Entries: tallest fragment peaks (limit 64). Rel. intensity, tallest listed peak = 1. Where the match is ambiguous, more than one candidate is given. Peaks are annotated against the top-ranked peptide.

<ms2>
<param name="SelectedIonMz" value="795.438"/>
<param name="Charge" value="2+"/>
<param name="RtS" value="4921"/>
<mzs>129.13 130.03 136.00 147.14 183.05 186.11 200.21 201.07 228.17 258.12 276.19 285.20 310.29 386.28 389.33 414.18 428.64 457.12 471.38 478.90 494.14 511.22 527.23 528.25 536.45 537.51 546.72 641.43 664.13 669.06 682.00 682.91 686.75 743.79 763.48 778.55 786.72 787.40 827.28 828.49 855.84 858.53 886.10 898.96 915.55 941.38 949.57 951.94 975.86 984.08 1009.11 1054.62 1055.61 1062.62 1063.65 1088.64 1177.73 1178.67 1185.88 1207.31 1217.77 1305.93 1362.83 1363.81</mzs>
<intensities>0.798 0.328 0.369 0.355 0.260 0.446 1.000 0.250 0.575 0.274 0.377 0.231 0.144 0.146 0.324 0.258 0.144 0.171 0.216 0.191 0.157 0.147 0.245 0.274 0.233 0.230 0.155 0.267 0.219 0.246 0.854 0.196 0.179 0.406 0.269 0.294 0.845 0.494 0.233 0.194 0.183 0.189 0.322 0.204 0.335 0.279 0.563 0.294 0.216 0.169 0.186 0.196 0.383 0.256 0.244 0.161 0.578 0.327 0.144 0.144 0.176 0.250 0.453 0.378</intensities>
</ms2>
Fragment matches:
y1 +K: 147.14
y2 +E: 276.19
y3 +L: 389.33
y4 +F: 536.45
y6 +NI: 763.48
y7 +W: 949.57
y8 +I: 1062.62
y9 +D: 1177.73
y10 +K: 1305.93
y11 +G: 1362.83
y11^2+: 682.00
b2 +NL: 228.17
b3 +G: 285.20
b5 +KD: 528.25
b6 +I: 641.43
b7 +W: 827.28
b8 +N: 941.38
b8^2+: 471.38
b9 +I: 1054.62
y1-H2O: 129.13
y2-H2O: 258.12
b5-NH3: 511.22
a2: 200.21
precursor-H2O^2+: 786.72
precursor-NH3^2+: 787.40
y9 isotope: 1178.67
y11 isotope: 1363.81
Likeliest peptide: NLGKDIWNIFLEK
Confidence in the match: 0.99
Modifications: none
Chemical formula: C75H116N18O20
Backbone bonds with an ion: 11 of 12
Protein's organism: Mus musculus
Order not fixed by the main ion series: N1-L2

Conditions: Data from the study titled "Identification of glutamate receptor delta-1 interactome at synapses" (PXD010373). The sample originates from Mus musculus. Conditions of this sample: strain: Swiss; material: brain synaptic membrane fraction; time: postnatal day 15; extract: immunoprecipitation, on-bead tryptic digest. The proteins were cleaved with trypsin. Spectra were recorded on Orbitrap Fusion Lumos using HCD fragmentation. Fragment tolerance: 0.5 m/z.